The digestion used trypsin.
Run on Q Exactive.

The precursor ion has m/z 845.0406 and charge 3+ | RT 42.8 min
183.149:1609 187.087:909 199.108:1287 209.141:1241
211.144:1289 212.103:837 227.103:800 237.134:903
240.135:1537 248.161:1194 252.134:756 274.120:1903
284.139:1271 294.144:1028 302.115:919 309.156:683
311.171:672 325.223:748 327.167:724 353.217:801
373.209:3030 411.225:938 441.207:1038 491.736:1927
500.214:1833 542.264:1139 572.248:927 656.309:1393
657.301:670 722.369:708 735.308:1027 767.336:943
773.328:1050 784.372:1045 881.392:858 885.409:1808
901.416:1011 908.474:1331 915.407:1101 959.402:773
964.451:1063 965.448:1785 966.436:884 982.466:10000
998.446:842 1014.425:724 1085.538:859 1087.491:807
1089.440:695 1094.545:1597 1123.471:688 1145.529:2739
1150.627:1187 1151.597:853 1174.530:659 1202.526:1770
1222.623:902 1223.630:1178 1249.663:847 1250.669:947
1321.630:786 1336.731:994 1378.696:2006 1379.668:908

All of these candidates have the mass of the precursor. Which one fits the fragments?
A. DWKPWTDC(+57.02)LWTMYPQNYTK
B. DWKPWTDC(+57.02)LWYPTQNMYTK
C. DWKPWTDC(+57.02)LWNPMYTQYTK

B

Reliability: 0.90
Peak identities: y2 at 248.161 | a2 at 274.120 | b2 at 302.115 | PTQ-H2O internal at 309.156 | PTQ internal at 327.167 | y3 at 411.225 | PTQN internal at 441.207 | y8(2+) at 491.736 | PWTD internal at 500.214 | y4 at 542.264 | PTQNM internal at 572.248 | y5 at 656.309 | y10-H2O(2+) at 657.301 | PTQNMY internal at 735.308 | y6-NH3 at 767.336 | PWTDC(+57.02)L internal at 773.328 | y6 at 784.372 | y7 at 885.409 | y8-H2O at 964.451 | y8-NH3 at 965.448 | y8 at 982.466 | b8 at 1089.440 | y9 at 1145.529 | a9 at 1174.530 | b9 at 1202.526